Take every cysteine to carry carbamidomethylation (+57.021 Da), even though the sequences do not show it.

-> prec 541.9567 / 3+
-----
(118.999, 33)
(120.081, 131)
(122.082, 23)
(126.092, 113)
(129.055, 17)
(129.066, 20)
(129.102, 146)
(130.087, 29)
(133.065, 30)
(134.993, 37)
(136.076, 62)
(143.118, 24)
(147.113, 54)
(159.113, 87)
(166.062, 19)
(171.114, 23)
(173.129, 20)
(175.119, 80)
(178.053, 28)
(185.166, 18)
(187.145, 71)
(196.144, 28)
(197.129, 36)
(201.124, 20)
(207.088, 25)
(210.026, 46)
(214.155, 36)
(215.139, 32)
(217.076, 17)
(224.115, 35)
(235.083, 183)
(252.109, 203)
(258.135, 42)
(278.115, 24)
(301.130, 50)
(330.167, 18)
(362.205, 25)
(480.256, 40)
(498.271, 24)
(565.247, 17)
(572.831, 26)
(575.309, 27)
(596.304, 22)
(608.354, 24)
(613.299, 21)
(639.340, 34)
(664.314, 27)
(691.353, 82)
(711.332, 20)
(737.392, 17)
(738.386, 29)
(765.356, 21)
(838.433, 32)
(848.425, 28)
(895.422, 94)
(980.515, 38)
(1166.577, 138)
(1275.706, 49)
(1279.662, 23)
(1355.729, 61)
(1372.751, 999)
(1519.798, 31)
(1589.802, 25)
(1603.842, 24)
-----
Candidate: NHPMAIIRPSFANR
Estimated confidence: highly likely, 90%
Modifications: none
Matched intensity: 49%
Backbone bonds with an ion: 6 of 13
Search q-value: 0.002
Protein: DNA-directed RNA polymerase I subunit RPA135 (RPA135, P22138)
Location: 212-225
Fragment ions: {"120.081": "immonium F", "175.119": "y1", "224.115": "a2", "235.083": "b2-NH3", "252.109": "b2", "572.831": "y10(2+)", "664.314": "b6", "691.353": "y6", "1275.706": "y11", "1355.729": "y12-NH3", "1372.751": "y12"}

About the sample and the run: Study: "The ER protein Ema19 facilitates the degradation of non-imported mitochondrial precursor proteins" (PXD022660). Species listed for the study: Chlamydomonas reinhardtii and Saccharomyces cerevisiae. Conditions of this sample: material: cell lysate; medium: full medium with 2% glucose; extract: GFP-Trap co-immunoprecipitation, on-bead tryptic digest. enzyme=trypsin. Tandem mass spectra were obtained on Q Exactive HF. Fragments with a clear isotope pattern were recalculated as singly charged ions.